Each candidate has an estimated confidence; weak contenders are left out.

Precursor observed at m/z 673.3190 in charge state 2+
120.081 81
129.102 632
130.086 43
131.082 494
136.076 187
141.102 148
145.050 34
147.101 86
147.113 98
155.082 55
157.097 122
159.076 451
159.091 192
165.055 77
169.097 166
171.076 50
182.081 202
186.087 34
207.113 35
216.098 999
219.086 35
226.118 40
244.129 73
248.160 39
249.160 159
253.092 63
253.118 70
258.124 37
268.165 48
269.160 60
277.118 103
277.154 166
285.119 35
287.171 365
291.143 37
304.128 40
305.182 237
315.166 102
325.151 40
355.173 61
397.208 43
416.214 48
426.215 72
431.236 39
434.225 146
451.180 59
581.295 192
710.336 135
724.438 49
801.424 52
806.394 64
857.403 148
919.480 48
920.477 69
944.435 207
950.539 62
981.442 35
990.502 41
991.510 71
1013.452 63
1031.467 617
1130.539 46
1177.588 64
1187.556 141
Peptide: SAGVSSFEFEGTK
Posterior probability: 0.99
Mods: none; Chemical formula: C59H88N14O22; Theoretical neutral mass: 1344.6198 Da; Precursor mass error: +2.7 ppm; Share of listed intensity explained: 67%; Observed mass: 1344.623 Da
Peak labels: 120.08 = imm. F, 129.10 = y1-H2O, 130.09 = y1-NH3, 131.08 = a2, 147.11 = y1, 157.10 = int. GV, 159.08 = b2, 216.10 = b3, 226.12 = int. GVS-H2O, 244.13 = int. GVS, 248.16 = y2, 277.12 = int. FE, 287.17 = y3-H2O, 305.18 = y3, 315.17 = b4, 416.21 = y4-H2O, 434.23 = y4, 451.18 = int. SSFE, 581.30 = y5, 710.34 = y6, 857.40 = y7, 944.44 = y8, 1013.45 = y9-H2O, 1031.47 = y9, 1130.54 = y10, 1187.56 = y11

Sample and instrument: The sample was taken from Chlamydomonas reinhardtii. Sample conditions: strain: 21gr (CC-1690, mt+); genotype: wild type; material: cilia. The proteins underwent trypsin digestion. Mass spectrometer: Q Exactive HF. Fragmentation method: HCD.